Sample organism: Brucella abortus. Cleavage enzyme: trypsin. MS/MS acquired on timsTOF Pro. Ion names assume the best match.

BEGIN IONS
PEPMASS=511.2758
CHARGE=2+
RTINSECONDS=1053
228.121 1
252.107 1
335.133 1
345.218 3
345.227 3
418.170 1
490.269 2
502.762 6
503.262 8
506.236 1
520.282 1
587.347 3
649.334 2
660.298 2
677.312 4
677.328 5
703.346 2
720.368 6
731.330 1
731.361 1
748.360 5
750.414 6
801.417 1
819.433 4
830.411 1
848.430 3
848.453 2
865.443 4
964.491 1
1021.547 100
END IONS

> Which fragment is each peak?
[(345.23, "y3"), (587.35, "y5"), (750.41, "y6"), (865.44, "y7"), (677.33, "b5"), (748.36, "b6"), (848.43, "y7-NH3"), (418.17, "b3-NH3"), (660.30, "b5-NH3"), (731.33, "b6-NH3"), (830.41, "b7-NH3"), (649.33, "a5"), (720.37, "a6"), (502.76, "parent-NH3²⁺"), (1021.55, "parent")]

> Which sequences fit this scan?
1) RDYIEAVR (firm, 99%)

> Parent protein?
LemA hypothetical (lemA, Q57B67), residues 157 to 164.

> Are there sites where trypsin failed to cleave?
Missed cleavage count: 1; located after R1.

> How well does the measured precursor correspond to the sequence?
Calc. m/z 511.2749, error +1.8 ppm.